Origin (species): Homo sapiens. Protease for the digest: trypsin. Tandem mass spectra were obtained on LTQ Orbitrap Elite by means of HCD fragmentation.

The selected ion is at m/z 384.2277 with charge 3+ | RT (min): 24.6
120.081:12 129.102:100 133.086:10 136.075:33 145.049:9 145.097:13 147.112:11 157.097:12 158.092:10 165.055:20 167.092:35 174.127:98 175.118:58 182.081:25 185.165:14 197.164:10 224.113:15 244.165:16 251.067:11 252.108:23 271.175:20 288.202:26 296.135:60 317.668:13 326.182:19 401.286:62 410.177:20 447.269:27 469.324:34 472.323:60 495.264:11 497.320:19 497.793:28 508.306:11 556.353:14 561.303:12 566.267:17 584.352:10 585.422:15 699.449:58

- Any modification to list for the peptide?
  Yes. To be listed: carbamidomethylation on H4.

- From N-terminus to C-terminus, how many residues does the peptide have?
  10 amino acid residues.

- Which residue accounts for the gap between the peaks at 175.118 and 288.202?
  With a residue mass of 113.084, leucine or isoleucine (L/I) matches the gap of 113.084.

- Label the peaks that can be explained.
  175.118: y_1
288.202: y_2
401.286: y_3
472.323: y_4
699.449: y_6
447.269: y_7²⁺
497.793: y_8²⁺
157.097: b_2
566.267: b_5
158.092: y_1-NH3
271.175: y_2-NH3
129.102: a_2
296.135: internal TH[Carbamidomethyl]
410.177: internal TH[Carbamidomethyl]N

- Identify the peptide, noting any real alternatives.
  GVTH[Carbamidomethyl]NIALLR
P(correct): 90%

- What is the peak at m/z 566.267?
  m/z 566.267 = b_5; the first 5 residues (GVTHN), charge 1+.

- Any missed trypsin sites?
  No.

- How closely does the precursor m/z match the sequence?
  The error is -0.5 ppm, given a calculated m/z of 384.2279.

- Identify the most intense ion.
  Ion a_2 is the peak at m/z 129.102: the first 2 residues (GV), charge 1+, minus CO.